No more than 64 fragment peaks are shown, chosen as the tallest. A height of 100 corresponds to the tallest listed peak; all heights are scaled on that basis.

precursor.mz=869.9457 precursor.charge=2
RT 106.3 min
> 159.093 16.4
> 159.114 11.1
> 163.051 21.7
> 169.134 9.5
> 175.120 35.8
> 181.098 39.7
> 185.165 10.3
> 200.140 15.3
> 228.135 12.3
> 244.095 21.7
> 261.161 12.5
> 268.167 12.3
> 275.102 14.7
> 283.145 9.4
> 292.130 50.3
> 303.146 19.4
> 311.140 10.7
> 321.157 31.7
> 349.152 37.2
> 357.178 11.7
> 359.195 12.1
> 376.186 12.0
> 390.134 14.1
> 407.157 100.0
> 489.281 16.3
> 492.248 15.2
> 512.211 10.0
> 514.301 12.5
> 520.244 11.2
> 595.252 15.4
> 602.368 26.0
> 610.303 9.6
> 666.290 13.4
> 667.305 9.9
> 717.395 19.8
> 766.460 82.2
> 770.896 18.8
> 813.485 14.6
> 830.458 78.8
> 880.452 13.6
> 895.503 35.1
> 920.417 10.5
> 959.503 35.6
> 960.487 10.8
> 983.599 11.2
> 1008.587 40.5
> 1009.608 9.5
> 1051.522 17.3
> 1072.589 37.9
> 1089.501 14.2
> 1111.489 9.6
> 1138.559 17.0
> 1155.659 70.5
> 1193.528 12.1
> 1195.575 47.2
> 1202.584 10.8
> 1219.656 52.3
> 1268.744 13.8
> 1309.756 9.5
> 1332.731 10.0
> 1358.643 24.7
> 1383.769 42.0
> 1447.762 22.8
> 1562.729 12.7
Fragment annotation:
m/z 175.120: y1+ +R
m/z 830.458: y7+
m/z 959.503: y8+ +E
m/z 1072.589: y9+ +L
m/z 1219.656: y10+ +F
m/z 1332.731: y11+ +I
m/z 1447.762: y12+ +D
m/z 292.130: b2+ +YQ
m/z 407.157: b3+ +D
m/z 520.244: b4+ +I
m/z 667.305: b5+ +F
m/z 766.460: y7-CH4SO+
m/z 895.503: y8-CH4SO+
m/z 1008.587: y9-CH4SO+
m/z 1155.659: y10-CH4SO+
m/z 1268.744: y11-CH4SO+
m/z 1383.769: y12-CH4SO+
m/z 275.102: b2-NH3+
m/z 390.134: b3-NH3+
m/z 492.248: a4+
m/z 357.178: internal QDI
m/z 376.186: internal DIF
Leading candidate: YQDIFLEPM[Oxidation]LNALR
How sure: secure
Competing matches: nothing close
Modifications: oxidation on M9 | Elemental formula: C79H123N19O23S | Calculated mass: 1737.8760 Da | Cleavages seen: 7 of 13 | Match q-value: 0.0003 | Species: Bombyx mori | Observed mass: 1737.877 Da | Order not fixed by the main ion series: Y1-Q2, P8-L13

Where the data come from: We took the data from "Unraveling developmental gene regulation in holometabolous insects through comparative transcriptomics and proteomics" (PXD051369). Taxonomy: Bombyx mori. Conditions of this sample: material: whole animal; time: pupa, day 3 post-pupation; stage: pupa. enzyme=trypsin. Instrument: Orbitrap Exploris 480, HCD.